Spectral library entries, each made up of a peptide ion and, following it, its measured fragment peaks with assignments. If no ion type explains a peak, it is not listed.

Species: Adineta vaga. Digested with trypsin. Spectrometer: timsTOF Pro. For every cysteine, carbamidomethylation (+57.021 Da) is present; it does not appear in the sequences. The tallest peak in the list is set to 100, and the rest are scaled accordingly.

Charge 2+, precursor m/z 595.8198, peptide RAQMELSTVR
487.247 18 b4
575.350 11 y5
586.813 41 prec-H2O 2+
587.307 100 prec-NH3 2+
616.287 64 b5
729.367 14 b6
798.393 11 b7-H2O
799.390 25 b7-NH3
816.408 15 b7
835.435 19 y7
899.437 13 b8-H2O
917.452 19 b8
946.464 33 y8-NH3
988.532 14 a9
1016.515 16 b9
1034.528 19 y9
Match confidence: 0.99

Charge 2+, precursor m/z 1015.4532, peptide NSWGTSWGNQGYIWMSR
262.150 7 y2
370.151 13 b3-H2O
388.161 27 b3
393.192 43 y3
427.176 5 b4-H2O
445.180 18 b4
528.221 20 b5-H2O
529.207 5 b5-NH3
546.231 14 b5
579.272 100 y4
605.268 5 a6
615.255 31 b6-H2O
633.267 12 b6
692.356 47 y5
699.329 5 y11 2+
791.346 13 a7
801.328 30 b7-H2O
819.337 19 b7
821.878 8 y14 2+
822.383 11 y14 2+ isotope
855.416 17 y6
876.365 8 b8
906.412 10 y15-NH3 2+
912.443 42 y7
914.916 40 y15 2+
1006.447 20 prec-H2O 2+
1006.944 32 prec-NH3 2+
1040.497 16 y8
1041.502 16 y8 isotope
1101.444 7 b10-NH3
1154.537 13 y9
1211.561 54 y10
1397.638 18 y11
1484.676 15 y12
Match confidence: 0.90

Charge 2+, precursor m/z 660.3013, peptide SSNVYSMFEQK
257.162 8 y2-H2O
289.115 19 b3
301.150 7 int. SNV
360.188 8 a4
386.204 17 y3-H2O
388.186 33 b4
404.217 9 y3
534.228 6 b5-NH3
551.281 33 y4
638.273 5 b6
651.291 7 prec-H2O 2+
682.325 27 y5
752.327 12 y6-NH3
769.356 91 y6
932.419 100 y7
1031.487 14 y8
Match confidence: 0.99

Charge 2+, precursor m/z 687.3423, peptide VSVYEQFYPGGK
204.137 10 y2
263.139 8 int. VY
268.167 25 b3-H2O
286.174 9 b3
350.174 10 int. SVY
358.210 94 y4
421.173 9 int. YEQ
479.216 20 int. SVYE
521.272 79 y5
536.252 10 y9-NH3 2+
544.763 6 y9 2+
545.261 7 y9 2+ isotope
668.342 49 y6
779.384 21 y7-NH3
796.402 49 y7
836.387 7 b7-NH3
907.436 7 y8-H2O
925.440 86 y8
1071.481 7 y9-NH3
1088.507 100 y9
1187.575 16 y10
1274.606 18 y11
Match confidence: 0.99